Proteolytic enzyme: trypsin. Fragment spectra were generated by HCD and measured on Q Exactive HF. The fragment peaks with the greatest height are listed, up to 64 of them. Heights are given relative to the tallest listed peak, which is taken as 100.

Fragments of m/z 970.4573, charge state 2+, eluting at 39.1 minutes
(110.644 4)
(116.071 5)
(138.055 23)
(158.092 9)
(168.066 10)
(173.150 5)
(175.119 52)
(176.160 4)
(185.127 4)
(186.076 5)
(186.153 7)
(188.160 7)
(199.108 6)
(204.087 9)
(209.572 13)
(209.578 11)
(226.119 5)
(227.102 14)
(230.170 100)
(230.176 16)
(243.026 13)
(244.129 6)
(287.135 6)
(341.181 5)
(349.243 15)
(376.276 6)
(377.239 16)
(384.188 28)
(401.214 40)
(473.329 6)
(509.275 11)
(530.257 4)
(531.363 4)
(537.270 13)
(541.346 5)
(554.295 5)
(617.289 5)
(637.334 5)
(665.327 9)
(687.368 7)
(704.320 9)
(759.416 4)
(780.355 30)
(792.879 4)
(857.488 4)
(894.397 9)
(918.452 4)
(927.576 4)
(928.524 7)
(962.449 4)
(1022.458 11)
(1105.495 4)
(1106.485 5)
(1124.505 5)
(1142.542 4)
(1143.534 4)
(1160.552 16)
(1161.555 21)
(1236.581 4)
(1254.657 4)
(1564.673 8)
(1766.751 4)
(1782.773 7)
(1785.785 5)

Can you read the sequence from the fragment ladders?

The uncharged mass of the precursor at m/z 970.4573 (2+) is 1938.900 Da.

y fragments, read from the C-terminus, starting with one water and one proton (19.018):
y1 175.119: +156.101 = R
y3 401.214: +226.095 = perhaps E + P (order unknown)
y4 530.257: +129.043 = E
y5 617.289: +87.032 = S
y6 704.320: +87.031 = S
y8 918.452: +214.132 = perhaps L/I + T (order unknown)
y10 1160.552: +242.100 = perhaps N + Q (order unknown)
MH+ minus the last y ion: 779.36 = an unread stretch

b series, reading in from the N-terminus, initial value a proton (1.007):
b1 377.239: +376.232 = F with the terminal +229.16
b2 537.270: +160.031 = C(+57.02)
b3 665.327: +128.057 = Q
b4 780.355: +115.028 = D
b5 894.397: +114.042 = N
b6 1022.458: +128.061 = Q
b8 1236.581: +214.123 = perhaps L/I + T (order unknown)

So far the sequence reads (tmt)-FC(cam)QDNQ[214.123 Da]SSE[226.095 Da]R, with masses in place of the unread parts.

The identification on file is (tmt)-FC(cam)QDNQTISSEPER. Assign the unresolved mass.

TI weighs 214.132, for the gap of 214.123.
PE weighs 226.095, for the gap of 226.095.
The peptide's calculated mass is 1938.894 Da.

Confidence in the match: 0.99
Annotated peaks: 158.092 [y1-17]; 175.119 [y1]; 199.108 [int. EP-28]; 227.102 [int. EP]; 230.170 [intact tag]; 287.135 [y2-17]; 349.243 [a1]; 377.239 [b1]; 384.188 [y3-17]; 401.214 [y3]; 509.275 [a2]; 530.257 [y4]; 537.270 [b2]; 617.289 [y5]; 637.334 [a3]; 665.327 [b3]; 704.320 [y6]; 780.355 [b4]; 894.397 [b5]; 918.452 [y8]; 1022.458 [b6]; 1105.495 [b7-18]; 1106.485 [b7-17]; 1142.542 [y10-18]; 1143.534 [y10-17]; 1160.552 [y10]; 1161.555 [y10 iso1]; 1236.581 [b8]